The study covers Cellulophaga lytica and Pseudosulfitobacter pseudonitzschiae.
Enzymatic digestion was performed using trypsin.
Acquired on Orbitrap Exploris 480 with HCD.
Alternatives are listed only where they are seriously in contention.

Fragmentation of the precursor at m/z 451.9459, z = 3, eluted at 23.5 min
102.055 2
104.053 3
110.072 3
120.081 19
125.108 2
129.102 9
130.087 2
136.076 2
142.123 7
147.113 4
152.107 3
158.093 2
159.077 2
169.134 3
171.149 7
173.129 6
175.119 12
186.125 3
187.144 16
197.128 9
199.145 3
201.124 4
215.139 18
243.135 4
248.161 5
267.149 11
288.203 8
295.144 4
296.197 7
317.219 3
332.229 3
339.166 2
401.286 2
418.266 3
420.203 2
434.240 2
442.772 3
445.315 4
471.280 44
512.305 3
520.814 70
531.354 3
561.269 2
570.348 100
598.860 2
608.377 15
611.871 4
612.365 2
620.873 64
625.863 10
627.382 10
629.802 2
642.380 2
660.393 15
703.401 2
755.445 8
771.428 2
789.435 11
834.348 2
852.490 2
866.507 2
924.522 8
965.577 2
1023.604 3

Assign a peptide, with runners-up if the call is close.
  LTVVGTRPEIIR (prob. 0.99)

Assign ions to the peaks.
175.12 (y1+), 288.20 (y2+), 401.29 (y3+), 627.38 (y5+), 442.77 (y7++), 471.28 (y8++), 520.81 (y9++), 570.35 (y10++), 620.87 (y11++), 215.14 (b2+), 158.09 (y1-NH3+), 924.52 (y8-NH3+), 1023.60 (y9-NH3+), 512.31 (y9-NH3++), 611.87 (y11-H2O++), 612.37 (y11-NH3++), 197.13 (b2-H2O+), 296.20 (b3-H2O+), 187.14 (a2+), 159.08 (internal-GT), 171.15 (internal-VV-CO), 173.13 (internal-TV-CO), 199.15 (internal-VV), 201.12 (internal-TV), 243.14 (internal-EI), 102.06 (E immonium)

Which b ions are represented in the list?
b2.